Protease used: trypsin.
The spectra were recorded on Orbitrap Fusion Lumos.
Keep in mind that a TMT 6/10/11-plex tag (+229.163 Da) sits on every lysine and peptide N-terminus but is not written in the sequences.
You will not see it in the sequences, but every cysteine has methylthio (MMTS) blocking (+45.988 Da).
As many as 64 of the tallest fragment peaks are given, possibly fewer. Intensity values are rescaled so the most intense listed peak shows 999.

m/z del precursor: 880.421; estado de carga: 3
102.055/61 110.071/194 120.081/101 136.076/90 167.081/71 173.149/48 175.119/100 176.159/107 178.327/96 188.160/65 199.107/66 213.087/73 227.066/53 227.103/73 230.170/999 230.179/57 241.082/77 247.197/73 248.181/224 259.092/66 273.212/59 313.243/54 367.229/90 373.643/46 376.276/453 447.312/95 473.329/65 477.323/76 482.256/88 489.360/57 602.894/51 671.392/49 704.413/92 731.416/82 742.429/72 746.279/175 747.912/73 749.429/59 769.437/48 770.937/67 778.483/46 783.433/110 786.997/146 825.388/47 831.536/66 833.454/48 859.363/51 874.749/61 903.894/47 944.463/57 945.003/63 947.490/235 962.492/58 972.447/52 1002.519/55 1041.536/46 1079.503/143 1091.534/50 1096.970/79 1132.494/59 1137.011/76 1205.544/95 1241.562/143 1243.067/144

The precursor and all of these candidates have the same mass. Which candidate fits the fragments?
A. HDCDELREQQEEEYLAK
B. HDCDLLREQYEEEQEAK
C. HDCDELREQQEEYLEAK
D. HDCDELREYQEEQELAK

B, peptide HDCDLLREQYEEEQEAK.

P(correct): 0.99
Peak identities: 102.055 (immonium E), 110.071 (immonium H), 136.076 (immonium Y), 230.170 (tag ion), 367.229 (b1), 373.643 (b4++), 376.276 (y1), 447.312 (y2), 482.256 (b2), 704.413 (y4), 746.279 (b4), 833.454 (y5), 859.363 (b5), 874.749 (precursor-NH3+++), 903.894 (b12++), 947.490 (y13++), 962.492 (y6), 972.447 (b6), 1079.503 (y15++), 1091.534 (y7), 1096.970 (b15++), 1132.494 (b16++), 1137.011 (y16++)